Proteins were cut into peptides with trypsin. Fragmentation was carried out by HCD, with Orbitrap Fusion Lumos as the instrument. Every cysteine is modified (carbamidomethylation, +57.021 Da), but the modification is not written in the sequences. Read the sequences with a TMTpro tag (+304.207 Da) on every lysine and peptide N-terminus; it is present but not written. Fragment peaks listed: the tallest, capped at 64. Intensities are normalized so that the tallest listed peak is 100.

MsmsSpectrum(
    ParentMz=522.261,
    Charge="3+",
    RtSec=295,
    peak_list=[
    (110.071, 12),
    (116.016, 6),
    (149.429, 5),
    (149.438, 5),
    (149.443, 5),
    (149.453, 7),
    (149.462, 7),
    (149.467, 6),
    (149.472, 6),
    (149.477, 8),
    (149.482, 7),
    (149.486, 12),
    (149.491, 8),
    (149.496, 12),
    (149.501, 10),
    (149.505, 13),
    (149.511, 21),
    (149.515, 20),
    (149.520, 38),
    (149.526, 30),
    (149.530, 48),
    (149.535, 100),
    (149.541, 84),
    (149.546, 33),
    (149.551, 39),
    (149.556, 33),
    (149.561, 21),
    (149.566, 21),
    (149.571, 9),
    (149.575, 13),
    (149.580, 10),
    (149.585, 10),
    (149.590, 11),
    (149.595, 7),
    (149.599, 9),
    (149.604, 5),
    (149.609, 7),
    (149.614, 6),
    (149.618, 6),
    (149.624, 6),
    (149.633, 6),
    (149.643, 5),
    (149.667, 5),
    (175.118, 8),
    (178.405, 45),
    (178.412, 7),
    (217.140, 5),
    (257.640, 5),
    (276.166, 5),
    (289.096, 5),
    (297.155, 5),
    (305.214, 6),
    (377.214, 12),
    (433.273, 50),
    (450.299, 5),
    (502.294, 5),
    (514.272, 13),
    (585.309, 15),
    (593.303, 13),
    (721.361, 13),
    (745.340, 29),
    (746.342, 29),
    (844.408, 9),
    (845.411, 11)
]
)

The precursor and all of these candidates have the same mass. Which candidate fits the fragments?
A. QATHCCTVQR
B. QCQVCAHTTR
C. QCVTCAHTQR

Candidate B.

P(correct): 0.99
Annotation:
ion	m/z
imm. H	110.07
y1	175.12
y4++	257.64
y2	276.17
tag ion	305.21
y3	377.21
b1	433.27
y4	514.27
y5	585.31
b2	593.30
b3	721.36
y6	745.34
y7	844.41